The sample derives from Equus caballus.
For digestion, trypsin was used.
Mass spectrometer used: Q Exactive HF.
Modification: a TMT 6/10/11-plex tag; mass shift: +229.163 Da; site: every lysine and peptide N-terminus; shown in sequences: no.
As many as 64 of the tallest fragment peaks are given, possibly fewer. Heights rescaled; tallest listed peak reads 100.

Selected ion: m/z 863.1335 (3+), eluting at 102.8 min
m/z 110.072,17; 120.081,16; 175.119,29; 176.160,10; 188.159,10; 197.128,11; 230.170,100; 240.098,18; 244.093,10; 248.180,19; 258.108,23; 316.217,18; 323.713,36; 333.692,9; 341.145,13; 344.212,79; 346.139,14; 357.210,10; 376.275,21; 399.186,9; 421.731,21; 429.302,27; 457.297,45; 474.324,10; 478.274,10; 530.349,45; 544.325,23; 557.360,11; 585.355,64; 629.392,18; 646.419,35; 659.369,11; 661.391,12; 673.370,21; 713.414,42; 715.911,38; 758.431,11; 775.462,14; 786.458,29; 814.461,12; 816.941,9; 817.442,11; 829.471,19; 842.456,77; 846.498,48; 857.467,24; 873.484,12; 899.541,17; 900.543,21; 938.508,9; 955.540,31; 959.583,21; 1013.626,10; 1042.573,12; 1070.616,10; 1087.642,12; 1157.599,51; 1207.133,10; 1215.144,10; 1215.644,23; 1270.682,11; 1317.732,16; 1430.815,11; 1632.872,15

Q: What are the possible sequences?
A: NLQQEISDLTEQIAEGGKR
Reliability: secure

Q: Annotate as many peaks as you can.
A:
y1 175.119
cleaved tag 230.170
QE-H2O internal 240.098
EGG internal 244.093
QE internal 258.108
a1 316.217
y4^2+ 323.713
b1 344.212
a2 429.302
b2 457.297
y8^2+ 544.325
a3 557.360
b3 585.355
y4-NH3 629.392
y4 646.419
y10^2+ 659.369
b4 713.414
y11^2+ 715.911
y5-NH3 758.431
y5 775.462
a5 814.461
y13^2+ 816.941
y13^2+ M+1 817.442
y6-NH3 829.471
b5 842.456
y6 846.498
prec-NH3^3+ 857.467
y14^2+ 873.484
b6-NH3 938.508
b6 955.540
y7 959.583
b7 1042.573
y8-NH3 1070.616
y8 1087.642
b8 1157.599
b9 1270.682
y10 1317.732
y11 1430.815
y13 1632.872

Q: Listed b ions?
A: b1, b2, b3, b4, b5, b6, b7, b8 and b9.

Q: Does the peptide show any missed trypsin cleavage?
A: 1 altogether: after K18.